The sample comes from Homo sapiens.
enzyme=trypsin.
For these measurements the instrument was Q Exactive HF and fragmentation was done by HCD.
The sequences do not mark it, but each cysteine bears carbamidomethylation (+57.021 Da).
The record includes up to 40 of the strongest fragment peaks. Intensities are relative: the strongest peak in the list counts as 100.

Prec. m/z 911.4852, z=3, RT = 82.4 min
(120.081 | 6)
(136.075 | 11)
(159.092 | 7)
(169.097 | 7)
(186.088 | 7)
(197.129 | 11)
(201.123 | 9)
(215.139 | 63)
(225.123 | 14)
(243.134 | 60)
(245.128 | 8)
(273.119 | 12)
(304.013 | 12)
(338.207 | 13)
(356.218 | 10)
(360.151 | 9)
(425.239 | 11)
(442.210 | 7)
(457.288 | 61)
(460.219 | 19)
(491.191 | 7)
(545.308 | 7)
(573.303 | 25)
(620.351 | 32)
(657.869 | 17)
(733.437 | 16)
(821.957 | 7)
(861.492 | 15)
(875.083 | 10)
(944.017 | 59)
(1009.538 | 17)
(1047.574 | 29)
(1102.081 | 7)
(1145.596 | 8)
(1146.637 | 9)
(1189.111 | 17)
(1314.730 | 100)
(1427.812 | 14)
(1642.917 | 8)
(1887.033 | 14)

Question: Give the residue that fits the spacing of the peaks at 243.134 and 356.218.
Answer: The interval measures 113.084 and matches leucine or isoleucine (L/I), residue mass 113.084.

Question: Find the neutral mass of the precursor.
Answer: Applying (m/z − 1.00728) × 3 yields 2731.434 Da.

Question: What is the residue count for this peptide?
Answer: 24 amino acid residues.

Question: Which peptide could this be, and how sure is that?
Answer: ELLSSGQMPFSQLPAVWQLYPGRK
How sure: 99%
Competing matches: none

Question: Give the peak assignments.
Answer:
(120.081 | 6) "imm(F)"
(136.075 | 11) "imm(Y)"
(159.092 | 7) "imm(W)"
(169.097 | 7) "int PA"
(186.088 | 7) "int GQ"
(197.129 | 11) "none"
(201.123 | 9) "int LS"
(215.139 | 63) "a2+"
(225.123 | 14) "b2-H2O+"
(243.134 | 60) "b2+"
(245.128 | 8) "int PF"
(273.119 | 12) "int SGQ"
(304.013 | 12) "none"
(338.207 | 13) "b3-H2O+"
(356.218 | 10) "b3+"
(360.151 | 9) "int SSGQ"
(425.239 | 11) "b4-H2O+"
(442.210 | 7) "none"
(457.288 | 61) "y4+"
(460.219 | 19) "int PFSQ"
(491.191 | 7) "none"
(545.308 | 7) "none"
(573.303 | 25) "int PFSQL"
(620.351 | 32) "y5+"
(657.869 | 17) "y11++"
(733.437 | 16) "y6+"
(821.957 | 7) "y14++"
(861.492 | 15) "y7+"
(875.083 | 10) "none"
(944.017 | 59) "y16++"
(1009.538 | 17) "y17++"
(1047.574 | 29) "y8+"
(1102.081 | 7) "y19++"
(1145.596 | 8) "y20++"
(1146.637 | 9) "y9+"
(1189.111 | 17) "y21++"
(1314.730 | 100) "y11+"
(1427.812 | 14) "y12+"
(1642.917 | 8) "y14+"
(1887.033 | 14) "y16+"

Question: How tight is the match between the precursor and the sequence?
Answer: Error in ppm: +6.6 (calculated m/z 911.4791).

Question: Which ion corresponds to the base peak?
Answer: m/z 1314.730 is labelled y11+, which refers to the last 11 residues (PAVWQLYPGRK), charge 1+.

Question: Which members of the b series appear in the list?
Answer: b2 and b3.